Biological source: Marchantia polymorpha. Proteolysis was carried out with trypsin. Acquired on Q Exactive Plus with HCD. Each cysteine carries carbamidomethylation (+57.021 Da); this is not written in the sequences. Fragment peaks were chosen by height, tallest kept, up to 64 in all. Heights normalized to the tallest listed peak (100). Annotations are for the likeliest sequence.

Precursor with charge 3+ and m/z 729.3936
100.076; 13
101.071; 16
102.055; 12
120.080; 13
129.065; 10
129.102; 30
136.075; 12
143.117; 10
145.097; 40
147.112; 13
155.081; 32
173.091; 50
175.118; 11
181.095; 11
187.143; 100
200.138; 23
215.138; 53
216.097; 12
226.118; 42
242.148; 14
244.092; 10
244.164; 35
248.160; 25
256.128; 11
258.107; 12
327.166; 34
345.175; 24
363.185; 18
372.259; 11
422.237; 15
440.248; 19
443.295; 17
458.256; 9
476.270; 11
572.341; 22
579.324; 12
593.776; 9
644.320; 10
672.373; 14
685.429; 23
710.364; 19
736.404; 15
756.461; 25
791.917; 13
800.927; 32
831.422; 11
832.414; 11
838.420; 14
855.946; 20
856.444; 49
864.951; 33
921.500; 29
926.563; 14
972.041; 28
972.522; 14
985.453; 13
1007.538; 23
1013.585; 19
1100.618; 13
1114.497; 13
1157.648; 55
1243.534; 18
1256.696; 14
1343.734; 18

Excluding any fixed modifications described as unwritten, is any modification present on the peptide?
No.

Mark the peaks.
147.112 is y1; 244.164 is y2; 372.259 is y3; 443.295 is y4; 572.341 is y5; 685.429 is y6; 756.461 is y7; 926.563 is y9; 1013.585 is y10; 1100.618 is y11; 1157.648 is y12; 579.324 is y12++; 1256.696 is y13; 1343.734 is y14; 672.373 is y14++; 736.404 is y15++; 800.927 is y16++; 864.951 is y17++; 921.500 is y18++; 972.041 is y19++; 1007.538 is y20++; 173.091 is b2; 345.175 is b4; 458.256 is b5; 129.102 is y1-H2O; 791.917 is y16-H2O++; 855.946 is y17-H2O++; 856.444 is y17-NH3++; 155.081 is b2-H2O; 226.118 is b3-H2O; 327.166 is b4-H2O; 440.248 is b5-H2O; 145.097 is a2; 187.143 is internal TL-CO; 200.138 is internal AK; 215.138 is internal TL; 216.097 is internal QS; 242.148 is internal LQ; 258.107 is internal QE; 101.071 is imm(Q); 102.055 is imm(E)

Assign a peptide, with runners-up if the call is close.
ATATLQEQSVGSSGLALEAKPK
Reliability: 99%

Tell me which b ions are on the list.
b2, b4 and b5.